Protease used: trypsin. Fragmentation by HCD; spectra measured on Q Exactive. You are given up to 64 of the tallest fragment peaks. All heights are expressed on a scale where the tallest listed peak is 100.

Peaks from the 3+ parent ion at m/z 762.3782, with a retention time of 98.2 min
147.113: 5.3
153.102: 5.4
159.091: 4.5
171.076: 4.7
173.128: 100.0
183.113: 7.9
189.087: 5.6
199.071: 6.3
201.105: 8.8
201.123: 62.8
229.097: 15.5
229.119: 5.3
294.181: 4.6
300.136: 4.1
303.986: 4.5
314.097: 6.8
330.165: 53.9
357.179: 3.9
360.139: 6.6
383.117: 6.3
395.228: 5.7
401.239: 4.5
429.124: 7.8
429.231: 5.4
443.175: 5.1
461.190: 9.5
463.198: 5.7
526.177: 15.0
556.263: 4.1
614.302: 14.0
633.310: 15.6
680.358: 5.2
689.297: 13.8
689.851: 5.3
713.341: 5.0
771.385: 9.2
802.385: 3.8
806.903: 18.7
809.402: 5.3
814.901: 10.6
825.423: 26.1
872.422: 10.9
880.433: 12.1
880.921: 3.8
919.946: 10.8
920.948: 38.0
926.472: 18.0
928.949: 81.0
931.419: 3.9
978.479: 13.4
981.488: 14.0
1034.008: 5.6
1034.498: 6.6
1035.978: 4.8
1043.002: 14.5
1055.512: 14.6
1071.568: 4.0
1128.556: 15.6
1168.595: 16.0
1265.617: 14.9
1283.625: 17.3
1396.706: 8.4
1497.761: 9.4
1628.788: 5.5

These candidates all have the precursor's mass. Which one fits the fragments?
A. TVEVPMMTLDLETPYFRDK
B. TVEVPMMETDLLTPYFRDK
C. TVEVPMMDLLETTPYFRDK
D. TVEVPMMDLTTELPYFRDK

A, which is TVEVPMMTLDLETPYFRDK. Count the b and y ions that match: 16 for A, 13 for B, 13 for C and 13 for D.

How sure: 99%
Peak assignments:
ion	m/z
a2	173.128
y15^2+	928.949
b2	201.123
b3	330.165
y6	825.423
y7	926.472
y10	1283.625
y9	1168.595
y10-18^2+	633.310
y10-18	1265.617
y8	1055.512
y17^2+	1043.002
PMMTLD internal	689.297
y16^2+	978.479
y15-18^2+	919.946
y13^2+	814.901
PMMT internal	461.190
y12	1497.761
y11	1396.706
b2-18	183.113
PMM internal	360.139
y17-17^2+	1034.498
y17-18^2+	1034.008
y13	1628.788
b4	429.231
y11-18^2+	689.851
y1	147.113
VE internal	229.119
a4	401.239
Apparently also in the isolation window: ESDDPMAYIHFTAEGEVTFK/3 at m/z 763.01, with y2 294.181, y3 395.228, y6 680.358, y7 809.402, y8 880.433, y9 981.488, y10 1128.556